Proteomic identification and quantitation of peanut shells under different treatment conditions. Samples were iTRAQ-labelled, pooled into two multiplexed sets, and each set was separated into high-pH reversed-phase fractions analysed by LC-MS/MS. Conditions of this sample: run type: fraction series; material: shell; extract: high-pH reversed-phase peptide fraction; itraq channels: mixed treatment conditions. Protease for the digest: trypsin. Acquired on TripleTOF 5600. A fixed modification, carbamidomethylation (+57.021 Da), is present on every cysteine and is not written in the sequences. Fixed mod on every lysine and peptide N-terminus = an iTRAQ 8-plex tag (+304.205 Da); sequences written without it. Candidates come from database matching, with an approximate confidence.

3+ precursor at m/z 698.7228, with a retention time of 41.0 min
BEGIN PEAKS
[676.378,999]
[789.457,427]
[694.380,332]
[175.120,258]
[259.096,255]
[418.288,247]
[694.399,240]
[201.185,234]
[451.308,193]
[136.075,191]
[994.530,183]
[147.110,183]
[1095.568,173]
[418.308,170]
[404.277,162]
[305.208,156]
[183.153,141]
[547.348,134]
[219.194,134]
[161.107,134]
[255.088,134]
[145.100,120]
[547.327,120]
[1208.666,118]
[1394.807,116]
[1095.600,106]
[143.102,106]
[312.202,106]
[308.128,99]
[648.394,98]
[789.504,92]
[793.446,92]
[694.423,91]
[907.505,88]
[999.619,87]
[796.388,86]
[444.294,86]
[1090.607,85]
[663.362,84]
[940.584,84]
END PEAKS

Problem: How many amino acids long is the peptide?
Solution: Peptide length = 16 residues.

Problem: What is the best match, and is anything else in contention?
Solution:
1. IEELPLTSNVSYGIVR - 0.99

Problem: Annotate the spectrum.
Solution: 676.38 -> b3; 789.46 -> b4; 694.38 -> y6; 175.12 -> y1; 136.08 -> immonium Y; 994.53 -> y9; 1095.57 -> y10; 547.35 -> b2; 1208.67 -> y11; 648.39 -> a3; 793.45 -> y7; 907.51 -> y8; 999.62 -> b6; 444.29 -> y4